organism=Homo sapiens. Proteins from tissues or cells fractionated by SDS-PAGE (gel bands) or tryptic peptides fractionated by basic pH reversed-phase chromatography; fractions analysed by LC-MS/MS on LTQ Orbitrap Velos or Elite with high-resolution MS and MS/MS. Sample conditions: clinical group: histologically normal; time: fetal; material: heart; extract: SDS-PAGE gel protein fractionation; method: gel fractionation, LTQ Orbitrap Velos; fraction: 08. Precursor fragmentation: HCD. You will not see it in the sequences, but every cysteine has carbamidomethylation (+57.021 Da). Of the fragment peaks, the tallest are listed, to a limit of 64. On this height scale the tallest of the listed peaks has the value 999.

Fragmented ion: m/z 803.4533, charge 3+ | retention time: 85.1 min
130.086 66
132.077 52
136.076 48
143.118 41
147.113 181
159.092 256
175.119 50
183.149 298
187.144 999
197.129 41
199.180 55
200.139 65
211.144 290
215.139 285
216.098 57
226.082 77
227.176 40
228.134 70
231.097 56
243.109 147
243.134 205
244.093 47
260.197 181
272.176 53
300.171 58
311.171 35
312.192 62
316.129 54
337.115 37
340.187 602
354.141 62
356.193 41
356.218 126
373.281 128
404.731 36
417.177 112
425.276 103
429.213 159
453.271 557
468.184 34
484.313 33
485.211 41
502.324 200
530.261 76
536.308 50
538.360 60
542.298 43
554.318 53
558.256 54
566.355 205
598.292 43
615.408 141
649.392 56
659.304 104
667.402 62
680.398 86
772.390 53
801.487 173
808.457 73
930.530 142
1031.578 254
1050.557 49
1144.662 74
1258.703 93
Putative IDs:
#1 TLPLELINQQNLTEWIEILK 0.99
Error: +0.8 ppm
Taxon: Homo sapiens
Neutral mass: 2407.338 Da
Peak identities:
ion	m/z
y1	147.113
y2	260.197
y3	373.281
y3^2	187.144
y4	502.324
y5	615.408
y6	801.487
y7	930.530
y8	1031.578
y9	1144.662
y10	1258.703
b2	215.139
b3	312.192
b4	425.276
b5	554.318
b6	667.402
y1-NH3	130.086
y4-H2O	484.313
b2-H2O	197.129
b5-H2O	536.308
b6-H2O	649.392
LP-CO internal	183.149
LI-CO internal	199.180
IN-CO internal	200.139
LP internal	211.144
LI internal	227.176
IN internal	228.134
TE internal	231.097
NQ internal	243.109
LE internal	243.134
WI-CO internal	272.176
WI internal	300.171
EW internal	316.129
PLE internal	340.187
INQ internal	356.193
LEL internal	356.218
TEW internal	417.177
EWI internal	429.213
LPLE internal	453.271
NQQN internal	485.211
LTEW internal	530.261
WIEI internal	542.298
EWIE internal	558.256
PLELI internal	566.355
PLELIN internal	680.398
imm. W	159.092